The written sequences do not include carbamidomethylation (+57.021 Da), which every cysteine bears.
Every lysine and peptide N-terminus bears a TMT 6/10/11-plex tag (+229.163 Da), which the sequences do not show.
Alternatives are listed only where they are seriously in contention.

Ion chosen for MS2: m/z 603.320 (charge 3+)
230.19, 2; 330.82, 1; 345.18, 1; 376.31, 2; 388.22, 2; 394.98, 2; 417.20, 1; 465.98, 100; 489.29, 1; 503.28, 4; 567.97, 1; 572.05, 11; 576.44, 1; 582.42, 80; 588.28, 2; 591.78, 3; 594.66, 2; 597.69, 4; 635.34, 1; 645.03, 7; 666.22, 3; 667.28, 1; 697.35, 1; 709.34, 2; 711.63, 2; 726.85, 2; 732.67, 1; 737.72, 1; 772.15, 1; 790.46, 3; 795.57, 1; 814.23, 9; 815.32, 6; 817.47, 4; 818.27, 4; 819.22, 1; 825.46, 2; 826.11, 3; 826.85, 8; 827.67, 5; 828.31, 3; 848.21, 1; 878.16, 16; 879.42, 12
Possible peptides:
- DKLDPDM[Oxidation]ALCR (near certain)
Modifications: oxidation on M7; Explained intensity: 42%; Backbone bonds with an ion: 3 of 10; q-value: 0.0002; Stretches of unproven order: D1-D4, P5-D6, M7-C10
Annotation:
y5 666.22
y7 878.16
b4++ 465.98
b6++ 572.05
b10++ 817.47
y5 M+1 667.28

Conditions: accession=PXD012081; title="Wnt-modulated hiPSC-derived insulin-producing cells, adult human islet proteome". organism=Homo sapiens. Recorded for this sample: run type: fraction series; material: hiPSC-derived pancreatic endocrine cells and adult pancreatic islets (mixed in TMT pool); extract: basic pH reversed-phase peptide fraction. The protein sample was treated with trypsin for digestion. Acquisition: CID on Orbitrap Fusion. Fragment m/z values are accurate only to about 0.5.